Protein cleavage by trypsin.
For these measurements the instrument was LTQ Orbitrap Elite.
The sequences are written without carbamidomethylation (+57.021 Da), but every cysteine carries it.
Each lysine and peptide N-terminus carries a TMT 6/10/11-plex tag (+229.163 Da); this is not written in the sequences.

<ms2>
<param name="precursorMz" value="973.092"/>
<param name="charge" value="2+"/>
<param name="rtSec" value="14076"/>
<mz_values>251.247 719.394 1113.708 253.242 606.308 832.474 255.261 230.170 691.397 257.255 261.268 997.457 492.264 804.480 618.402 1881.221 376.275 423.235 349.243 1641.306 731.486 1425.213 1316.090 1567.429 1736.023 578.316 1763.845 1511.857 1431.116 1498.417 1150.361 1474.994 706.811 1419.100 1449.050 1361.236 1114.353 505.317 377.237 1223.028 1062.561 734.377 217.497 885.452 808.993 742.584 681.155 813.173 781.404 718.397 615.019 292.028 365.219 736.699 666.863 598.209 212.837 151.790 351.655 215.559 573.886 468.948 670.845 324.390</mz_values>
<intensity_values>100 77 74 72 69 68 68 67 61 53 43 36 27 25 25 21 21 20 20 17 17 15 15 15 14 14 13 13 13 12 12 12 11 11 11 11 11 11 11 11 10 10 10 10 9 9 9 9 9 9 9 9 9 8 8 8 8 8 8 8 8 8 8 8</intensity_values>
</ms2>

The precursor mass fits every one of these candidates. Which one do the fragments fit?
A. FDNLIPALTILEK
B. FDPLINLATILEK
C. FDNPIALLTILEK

Final answer: A, FDNLIPALTILEK. Ion types: b and y; matched: 10 for A, 6 for B and 7 for C.

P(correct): 99%
Matched peaks: [(376.275, "y1"), (505.317, "y2"), (618.402, "y3"), (731.486, "y4"), (1113.708, "y8"), (377.237, "b1"), (492.264, "b2"), (606.308, "b3"), (719.394, "b4"), (832.474, "b5"), (349.243, "a1"), (578.316, "a3"), (691.397, "a4"), (804.480, "a5"), (230.170, "intact tag")]